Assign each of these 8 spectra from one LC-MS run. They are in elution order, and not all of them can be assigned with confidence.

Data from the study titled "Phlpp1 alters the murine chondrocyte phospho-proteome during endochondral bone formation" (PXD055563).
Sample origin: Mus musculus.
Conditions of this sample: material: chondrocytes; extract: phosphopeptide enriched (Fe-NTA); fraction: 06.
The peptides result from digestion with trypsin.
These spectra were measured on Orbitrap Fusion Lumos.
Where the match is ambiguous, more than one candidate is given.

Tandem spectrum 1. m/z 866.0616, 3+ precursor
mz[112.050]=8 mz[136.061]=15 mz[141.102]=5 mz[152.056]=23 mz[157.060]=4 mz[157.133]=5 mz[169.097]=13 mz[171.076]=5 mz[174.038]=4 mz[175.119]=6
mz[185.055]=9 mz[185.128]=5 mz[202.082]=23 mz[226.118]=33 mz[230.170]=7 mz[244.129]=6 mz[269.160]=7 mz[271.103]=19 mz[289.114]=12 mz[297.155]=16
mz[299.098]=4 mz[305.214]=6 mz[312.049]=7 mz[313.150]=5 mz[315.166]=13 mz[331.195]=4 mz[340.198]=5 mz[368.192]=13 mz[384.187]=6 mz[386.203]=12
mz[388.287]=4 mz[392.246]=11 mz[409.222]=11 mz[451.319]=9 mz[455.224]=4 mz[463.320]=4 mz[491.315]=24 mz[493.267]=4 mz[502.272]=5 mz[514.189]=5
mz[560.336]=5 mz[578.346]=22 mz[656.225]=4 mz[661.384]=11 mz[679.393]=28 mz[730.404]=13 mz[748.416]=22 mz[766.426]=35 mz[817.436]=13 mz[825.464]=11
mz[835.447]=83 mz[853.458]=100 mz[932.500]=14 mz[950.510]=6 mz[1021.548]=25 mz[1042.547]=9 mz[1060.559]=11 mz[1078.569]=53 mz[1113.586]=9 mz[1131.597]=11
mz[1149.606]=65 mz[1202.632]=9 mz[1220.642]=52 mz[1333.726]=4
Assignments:
b1	392.246
b2	491.315
b3	578.346
b4	679.393
b5	766.426
b6	853.458
b7	950.510
b8	1021.548
b9	1078.569
b10	1149.606
b11	1220.642
b12	1333.726
y2-98	202.082
y3-98	289.114
b3-18	560.336
b4-18	661.384
b5-18	748.416
b6-18	835.447
b7-18	932.500
b9-18	1060.559
b10-18	1131.597
b11-18	1202.632
a2	463.320
a6	825.464
PA-28 internal	141.102
AI-28 internal	157.133
PA internal	169.097
AI internal	185.128
PAG internal	226.118
PAGA internal	297.155
SPAG internal	313.150
PAGAA internal	368.192
intact tag	305.214
Potential peptides: {"[+304.2071]-SVSTSSPAGAAIASTSGASNNSSS[+79.9663]N": "more likely than not, 80%", "[+304.2071]-SVSTSSPAGAAIASTSGASNNSS[+79.9663]SN": "less likely, 5%"}
Too few site-determining ions to place the modification firmly.
Precursor neutral mass: 2595.163 Da

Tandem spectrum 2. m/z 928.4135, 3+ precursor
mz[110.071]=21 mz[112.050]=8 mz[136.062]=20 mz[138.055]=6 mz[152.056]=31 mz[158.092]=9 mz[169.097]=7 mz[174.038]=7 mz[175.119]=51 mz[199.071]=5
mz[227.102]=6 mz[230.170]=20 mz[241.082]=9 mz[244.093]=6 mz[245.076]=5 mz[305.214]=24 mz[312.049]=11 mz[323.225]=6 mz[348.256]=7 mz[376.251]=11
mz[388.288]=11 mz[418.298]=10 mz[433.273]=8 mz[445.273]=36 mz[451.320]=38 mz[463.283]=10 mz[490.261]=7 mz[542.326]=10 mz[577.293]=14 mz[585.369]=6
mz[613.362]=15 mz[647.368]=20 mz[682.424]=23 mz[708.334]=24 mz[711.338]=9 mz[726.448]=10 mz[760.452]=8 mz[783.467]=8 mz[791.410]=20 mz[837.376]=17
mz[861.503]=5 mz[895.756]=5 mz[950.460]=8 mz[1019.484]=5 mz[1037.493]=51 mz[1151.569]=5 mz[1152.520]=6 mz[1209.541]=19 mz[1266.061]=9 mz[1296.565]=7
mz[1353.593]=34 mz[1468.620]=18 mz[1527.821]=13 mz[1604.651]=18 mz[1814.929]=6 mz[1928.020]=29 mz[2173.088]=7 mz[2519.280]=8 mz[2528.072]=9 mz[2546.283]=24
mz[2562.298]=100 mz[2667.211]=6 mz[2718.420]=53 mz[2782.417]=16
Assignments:
y1	175.119
y4	490.261
y5	577.293
y6	708.334
y7	837.376
y8	950.460
y9	1037.493
y10	1152.520
y11	1209.541
y12	1296.565
y13	1353.593
y14	1468.620
b1	376.251
b4	711.338
y1-17	158.092
y9-18	1019.484
y15-17	1604.651
b2-98	445.273
b3-98	542.326
b4-98	613.362
b5-98	726.448
b6-98	783.467
a1	348.256
parent-98^3	895.756
PA internal	169.097
imm(H)	110.071
intact tag	305.214
Potential peptides: {"[+304.2071]-AS[+79.9663]PALGSGHH[+15.9949]DGSGDSLEMSSLDR": "more likely than not, 70%", "[+304.2071]-AS[+79.9663]PALGSGH[+15.9949]HDGSGDSLEMSSLDR": "less likely, 30%"}
Too few site-determining ions to place the modification firmly.
Precursor neutral mass: 2782.219 Da

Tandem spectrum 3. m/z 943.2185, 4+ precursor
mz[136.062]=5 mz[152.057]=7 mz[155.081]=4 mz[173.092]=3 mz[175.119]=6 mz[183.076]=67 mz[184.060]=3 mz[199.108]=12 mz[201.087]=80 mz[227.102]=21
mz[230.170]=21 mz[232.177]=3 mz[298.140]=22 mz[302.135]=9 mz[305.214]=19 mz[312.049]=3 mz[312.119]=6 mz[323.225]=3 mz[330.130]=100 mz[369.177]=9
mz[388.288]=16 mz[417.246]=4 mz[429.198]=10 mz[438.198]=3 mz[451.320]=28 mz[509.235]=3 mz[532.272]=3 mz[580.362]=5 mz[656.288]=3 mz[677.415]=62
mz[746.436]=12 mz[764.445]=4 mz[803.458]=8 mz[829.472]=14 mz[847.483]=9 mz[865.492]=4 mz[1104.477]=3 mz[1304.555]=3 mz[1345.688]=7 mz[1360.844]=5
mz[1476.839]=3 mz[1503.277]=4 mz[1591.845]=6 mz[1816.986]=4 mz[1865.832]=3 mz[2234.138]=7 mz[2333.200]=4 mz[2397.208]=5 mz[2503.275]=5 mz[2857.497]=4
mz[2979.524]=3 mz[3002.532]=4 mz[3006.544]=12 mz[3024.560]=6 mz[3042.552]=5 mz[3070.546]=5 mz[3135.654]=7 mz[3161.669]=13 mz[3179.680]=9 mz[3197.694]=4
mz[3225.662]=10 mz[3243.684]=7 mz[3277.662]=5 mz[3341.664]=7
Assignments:
y1	451.320
y2	580.362
y3	677.415
y4	764.445
y5	865.492
y21	3341.664
b2	201.087
b3	330.130
b4	429.198
y4-18	746.436
y5-18	847.483
y21-98	3243.684
y21-64	3277.662
b2-18	183.076
b3-18	312.119
a2	173.092
a3	302.135
PE-28 internal	199.108
PE internal	227.102
PEA internal	298.140
PEAA internal	369.177
intact tag	305.214
Potential peptides: {"[+42.0106]-SAEVPEAAS[+79.9663]AEEQK[+304.2071]EM[+15.9949]EDK[+304.2071]VTSPEK[+304.2071]": "more likely than not, 75%", "[+42.0106]-SAEVPEAASAEEQK[+304.2071]EM[+15.9949]EDK[+304.2071]VTS[+79.9663]PEK[+304.2071]": "less likely, 10%", "[+42.0106]-SAEVPEAASAEEQK[+304.2071]EM[+15.9949]EDK[+304.2071]VT[+79.9663]SPEK[+304.2071]": "less likely, 5%"}
Too few site-determining ions to place the modification firmly.
Precursor neutral mass: 3768.845 Da

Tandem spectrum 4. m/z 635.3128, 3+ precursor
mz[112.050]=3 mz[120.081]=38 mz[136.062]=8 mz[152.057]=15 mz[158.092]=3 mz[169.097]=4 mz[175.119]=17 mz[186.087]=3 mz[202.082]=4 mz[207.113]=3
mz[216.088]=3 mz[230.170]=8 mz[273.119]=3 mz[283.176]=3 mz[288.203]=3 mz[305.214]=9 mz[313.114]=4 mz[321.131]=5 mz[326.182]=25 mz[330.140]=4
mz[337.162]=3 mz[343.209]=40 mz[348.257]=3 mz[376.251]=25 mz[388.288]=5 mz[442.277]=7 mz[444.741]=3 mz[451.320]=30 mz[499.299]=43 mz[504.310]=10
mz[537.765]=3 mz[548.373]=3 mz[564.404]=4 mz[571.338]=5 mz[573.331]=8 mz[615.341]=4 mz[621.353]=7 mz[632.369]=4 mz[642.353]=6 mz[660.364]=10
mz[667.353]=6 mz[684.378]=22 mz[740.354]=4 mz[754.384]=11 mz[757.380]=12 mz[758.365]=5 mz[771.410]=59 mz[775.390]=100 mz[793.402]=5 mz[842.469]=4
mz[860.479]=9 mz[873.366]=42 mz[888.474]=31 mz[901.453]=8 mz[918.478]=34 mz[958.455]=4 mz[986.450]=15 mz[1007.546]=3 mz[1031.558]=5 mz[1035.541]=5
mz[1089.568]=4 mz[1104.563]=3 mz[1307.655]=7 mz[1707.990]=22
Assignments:
y1	175.119
y3	343.209
y4	442.277
y5	499.299
y7	684.378
y8	771.410
y9	918.478
y10	1031.558
b1	376.251
b2	504.310
b5	873.366
b6	986.450
y1-17	158.092
y3-17	326.182
y7-17	667.353
y8-17	754.384
y9-17	901.453
b3-98	573.331
b4-98	660.364
b5-98	775.390
b6-98	888.474
b7-98	1035.541
b10-98	1307.655
a1	348.257
a6	958.455
PA internal	169.097
NA internal	186.087
SN internal	202.082
SNA internal	273.119
SNAG internal	330.140
imm(F)	120.081
intact tag	305.214
Potential peptides: {"[+304.2071]-AQS[+79.9663]SDLFSNAGVPAR": "more likely than not, 75%", "[+304.2071]-AQSS[+79.9663]DLFSNAGVPAR": "less likely, 20%"}
Too few site-determining ions to place the modification firmly.
Precursor neutral mass: 1902.917 Da

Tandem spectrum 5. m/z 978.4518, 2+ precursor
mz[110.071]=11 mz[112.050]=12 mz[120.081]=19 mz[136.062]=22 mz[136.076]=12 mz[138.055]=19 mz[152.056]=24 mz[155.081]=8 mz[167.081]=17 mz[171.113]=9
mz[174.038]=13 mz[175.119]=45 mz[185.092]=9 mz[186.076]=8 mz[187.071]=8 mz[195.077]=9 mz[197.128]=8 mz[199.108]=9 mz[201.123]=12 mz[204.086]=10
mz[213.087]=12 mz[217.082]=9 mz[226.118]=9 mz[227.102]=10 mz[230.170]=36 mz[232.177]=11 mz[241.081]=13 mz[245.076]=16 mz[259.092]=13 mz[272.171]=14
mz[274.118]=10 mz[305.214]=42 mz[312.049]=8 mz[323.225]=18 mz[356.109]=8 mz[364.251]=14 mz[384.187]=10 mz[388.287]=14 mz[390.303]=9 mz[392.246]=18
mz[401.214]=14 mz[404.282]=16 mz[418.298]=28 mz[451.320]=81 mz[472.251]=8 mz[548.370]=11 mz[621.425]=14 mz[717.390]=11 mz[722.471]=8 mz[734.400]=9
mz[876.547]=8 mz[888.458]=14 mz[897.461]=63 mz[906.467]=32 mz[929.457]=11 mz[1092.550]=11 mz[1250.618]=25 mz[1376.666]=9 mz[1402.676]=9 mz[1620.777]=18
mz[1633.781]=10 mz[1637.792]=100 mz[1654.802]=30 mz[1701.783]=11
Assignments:
y1	175.119
y3	401.214
y4	472.251
y9	1092.550
y11	1250.618
b1	392.246
y3-17	384.187
a1	364.251
parent-98^2	929.457
imm(F)	120.081
intact tag	305.214
Potential peptides: {"[+304.2071]-SM[+15.9949]S[+79.9663]SAFC[+57.0215]SLLAPER": "highly likely, 85%"}
Error: +1.8 ppm
Explained intensity: 19%
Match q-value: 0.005
Precursor neutral mass: 1954.889 Da

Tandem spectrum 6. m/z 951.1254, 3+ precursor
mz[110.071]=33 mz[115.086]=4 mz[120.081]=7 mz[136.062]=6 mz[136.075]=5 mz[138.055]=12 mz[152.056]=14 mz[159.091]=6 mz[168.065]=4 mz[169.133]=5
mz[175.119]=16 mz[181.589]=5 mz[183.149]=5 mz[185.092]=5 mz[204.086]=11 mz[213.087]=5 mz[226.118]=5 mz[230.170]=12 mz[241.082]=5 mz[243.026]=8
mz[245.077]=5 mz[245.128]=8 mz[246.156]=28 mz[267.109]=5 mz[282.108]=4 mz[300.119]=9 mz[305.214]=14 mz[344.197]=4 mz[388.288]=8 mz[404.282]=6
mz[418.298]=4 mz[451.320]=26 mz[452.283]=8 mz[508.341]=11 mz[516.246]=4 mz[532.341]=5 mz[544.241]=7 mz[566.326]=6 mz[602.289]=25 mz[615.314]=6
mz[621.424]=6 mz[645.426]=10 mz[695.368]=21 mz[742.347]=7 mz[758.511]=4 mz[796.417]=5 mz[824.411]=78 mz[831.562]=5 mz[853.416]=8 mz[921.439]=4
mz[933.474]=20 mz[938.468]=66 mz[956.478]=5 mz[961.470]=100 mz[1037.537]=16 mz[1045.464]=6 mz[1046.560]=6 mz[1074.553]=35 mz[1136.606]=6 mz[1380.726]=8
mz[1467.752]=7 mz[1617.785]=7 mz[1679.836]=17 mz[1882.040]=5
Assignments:
y1	175.119
y2	246.156
y6	602.289
b1	452.283
b2	566.326
b3	695.368
b4	824.411
b5	961.470
b6	1074.553
b11	1617.785
y8-98	742.347
y10-98	938.468
y11-98	1037.537
y12-98	1136.606
y14-98	1380.726
y15-98	1467.752
y17-98	1679.836
a4	796.417
a5	933.474
a6	1046.560
SP internal	185.092
PD internal	213.087
PF internal	245.128
EH internal	267.109
PDS-18 internal	282.108
PDS internal	300.119
PFV internal	344.197
PDSPF internal	544.241
imm(H)	110.071
imm(F)	120.081
intact tag	305.214
Potential peptides: {"[+304.2071]-FNEEHIPDSPFVVPVAS[+79.9663]PSGDAR": "almost certain, 99%"}
Error: -0.2 ppm
Explained intensity: 71%
Precursor neutral mass: 2850.354 Da

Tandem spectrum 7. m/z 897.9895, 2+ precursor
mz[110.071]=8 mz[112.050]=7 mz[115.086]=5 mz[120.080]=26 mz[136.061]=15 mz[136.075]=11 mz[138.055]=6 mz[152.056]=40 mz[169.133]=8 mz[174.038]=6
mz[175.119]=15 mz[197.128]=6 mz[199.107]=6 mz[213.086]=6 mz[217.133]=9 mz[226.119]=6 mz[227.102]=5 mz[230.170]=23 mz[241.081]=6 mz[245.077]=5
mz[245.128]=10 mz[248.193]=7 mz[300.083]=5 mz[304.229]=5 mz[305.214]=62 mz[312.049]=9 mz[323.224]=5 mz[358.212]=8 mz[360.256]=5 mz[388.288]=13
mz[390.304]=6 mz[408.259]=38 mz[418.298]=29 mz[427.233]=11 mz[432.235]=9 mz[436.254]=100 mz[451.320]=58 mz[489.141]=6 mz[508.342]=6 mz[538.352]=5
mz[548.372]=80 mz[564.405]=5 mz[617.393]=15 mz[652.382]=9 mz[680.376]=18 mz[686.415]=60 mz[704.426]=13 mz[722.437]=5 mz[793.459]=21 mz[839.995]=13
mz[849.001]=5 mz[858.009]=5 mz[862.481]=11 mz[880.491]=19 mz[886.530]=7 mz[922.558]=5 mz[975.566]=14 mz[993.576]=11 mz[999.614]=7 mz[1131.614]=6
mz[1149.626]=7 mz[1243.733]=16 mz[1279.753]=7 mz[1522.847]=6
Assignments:
y1	451.320
y2	548.372
b1	436.254
b3	680.376
b4	793.459
b5	880.491
b6	993.576
y3-98	617.393
y4-98	704.426
b5-18	862.481
b6-18	975.566
b8-98	1149.626
a1	408.259
a3	652.382
parent-98^2	849.001
PF-28 internal	217.133
PF internal	245.128
PFL internal	358.212
imm(F)	120.080
intact tag	305.214
Potential peptides: {"[+304.2071]-MPFLSISS[+79.9663]PK[+304.2071]": "highly likely, 95%"}
Error: -0.2 ppm
Explained intensity: 54%
Precursor neutral mass: 1793.964 Da

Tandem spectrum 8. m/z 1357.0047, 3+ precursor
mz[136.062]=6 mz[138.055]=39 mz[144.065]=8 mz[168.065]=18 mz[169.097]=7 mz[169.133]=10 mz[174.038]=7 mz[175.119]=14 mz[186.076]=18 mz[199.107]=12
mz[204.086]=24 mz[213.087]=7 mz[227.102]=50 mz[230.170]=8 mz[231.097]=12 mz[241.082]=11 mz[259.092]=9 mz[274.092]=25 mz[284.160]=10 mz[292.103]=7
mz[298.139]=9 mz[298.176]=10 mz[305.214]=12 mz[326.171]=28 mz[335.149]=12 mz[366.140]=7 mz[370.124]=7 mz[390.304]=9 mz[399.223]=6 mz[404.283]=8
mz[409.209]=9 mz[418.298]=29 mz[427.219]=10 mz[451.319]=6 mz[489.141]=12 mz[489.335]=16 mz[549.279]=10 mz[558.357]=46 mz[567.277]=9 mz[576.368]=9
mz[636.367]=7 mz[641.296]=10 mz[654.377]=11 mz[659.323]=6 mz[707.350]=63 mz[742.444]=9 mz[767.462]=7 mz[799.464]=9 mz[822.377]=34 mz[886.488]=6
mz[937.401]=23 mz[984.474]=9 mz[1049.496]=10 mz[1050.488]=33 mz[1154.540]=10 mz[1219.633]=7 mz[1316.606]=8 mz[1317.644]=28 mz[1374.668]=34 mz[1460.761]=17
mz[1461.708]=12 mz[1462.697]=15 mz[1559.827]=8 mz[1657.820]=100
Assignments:
y1	175.119
y2	335.149
y4	549.279
y6	707.350
y7	822.377
y8	937.401
y9	1050.488
y12	1317.644
y12^2	659.323
y13	1374.668
y14	1461.708
b1	418.298
b2	489.335
b7	984.474
b11	1316.606
b3-98	558.357
b5-98	742.444
b6-98	799.464
b7-98	886.488
b9-18	1154.540
b13-98	1460.761
b14-98	1559.827
a1	390.304
AP internal	169.097
PE-28 internal	199.107
PE internal	227.102
PVS internal	284.160
APE internal	298.139
PEV internal	326.171
GLEV internal	399.223
PEVT internal	427.219
intact tag	305.214
Potential peptides: {"[+304.2071]-LAS[+79.9663]PSGSTSSGLEVVAPEVTSAPVSGPGILDDSATIC[+57.0215]R": "more likely than not, 65%", "[+304.2071]-LASPS[+79.9663]GSTSSGLEVVAPEVTSAPVSGPGILDDSATIC[+57.0215]R": "less likely, 25%", "[+304.2071]-LASPSGS[+79.9663]TSSGLEVVAPEVTSAPVSGPGILDDSATIC[+57.0215]R": "less likely, 10%"}
Too few site-determining ions to place the modification firmly.
Precursor neutral mass: 4067.992 Da